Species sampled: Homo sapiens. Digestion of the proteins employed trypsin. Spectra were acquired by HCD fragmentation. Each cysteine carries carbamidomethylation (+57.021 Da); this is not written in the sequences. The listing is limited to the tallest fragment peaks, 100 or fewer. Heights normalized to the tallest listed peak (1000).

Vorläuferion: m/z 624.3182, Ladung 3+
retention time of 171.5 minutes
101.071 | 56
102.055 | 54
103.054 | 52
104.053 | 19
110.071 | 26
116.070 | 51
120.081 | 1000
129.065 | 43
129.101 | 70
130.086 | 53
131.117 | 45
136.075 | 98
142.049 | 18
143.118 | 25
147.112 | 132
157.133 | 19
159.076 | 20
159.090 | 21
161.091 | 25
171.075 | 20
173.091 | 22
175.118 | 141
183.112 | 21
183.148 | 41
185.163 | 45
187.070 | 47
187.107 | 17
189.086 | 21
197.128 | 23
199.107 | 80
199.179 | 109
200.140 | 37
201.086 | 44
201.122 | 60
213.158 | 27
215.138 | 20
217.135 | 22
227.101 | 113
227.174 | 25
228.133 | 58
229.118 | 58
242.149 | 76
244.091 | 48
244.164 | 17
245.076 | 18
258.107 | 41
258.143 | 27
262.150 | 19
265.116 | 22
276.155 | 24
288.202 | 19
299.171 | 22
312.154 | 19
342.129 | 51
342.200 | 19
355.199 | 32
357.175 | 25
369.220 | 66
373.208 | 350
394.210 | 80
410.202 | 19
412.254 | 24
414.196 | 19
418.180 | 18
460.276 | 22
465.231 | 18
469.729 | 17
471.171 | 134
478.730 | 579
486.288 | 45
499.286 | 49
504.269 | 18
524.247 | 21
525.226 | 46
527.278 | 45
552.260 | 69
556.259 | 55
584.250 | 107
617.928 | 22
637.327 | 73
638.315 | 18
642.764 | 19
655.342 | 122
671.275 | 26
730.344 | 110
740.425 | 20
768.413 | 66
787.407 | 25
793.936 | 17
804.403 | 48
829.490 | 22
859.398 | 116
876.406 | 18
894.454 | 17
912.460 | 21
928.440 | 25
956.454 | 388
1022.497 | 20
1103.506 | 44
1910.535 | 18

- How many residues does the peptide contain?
  17 residues.

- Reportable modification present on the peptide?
  No, none.

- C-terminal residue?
  The residue is lysine (K).

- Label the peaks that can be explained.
  101.07: imm. Q | 102.06: imm. E | 120.08: imm. F | 129.07: internal AG | 129.10: y1-H2O+ | 130.09: y1-NH3+ | 147.11: y1+ | 187.11: y3++ | 199.11: internal PE-CO | 201.12: internal DL-CO | 227.10: internal PE | 228.13: internal GGI | 229.12: internal DL | 242.15: b2+ | 244.09: internal QD | 245.08: internal ED | 258.14: y2-H2O+ | 276.16: y2+ | 299.17: y5-H2O++ | 342.13: internal PED | 355.20: y3-H2O+ | 357.18: b3+ | 373.21: y3+ | 469.73: y8-H2O++ | 471.17: internal PEDE | 478.73: y8++ | 486.29: y4+ | 552.26: y9++ | 584.25: internal PEDEI | 637.33: y11++ | 638.32: b7-NH3+ | 655.34: b7+ | 740.43: a8+ | 768.41: b8+ | 859.40: y7+ | 956.45: y8+ | 1103.51: y9+

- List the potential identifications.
  LQDLAGGIFPEDEIPEK
Posterior probability: 0.98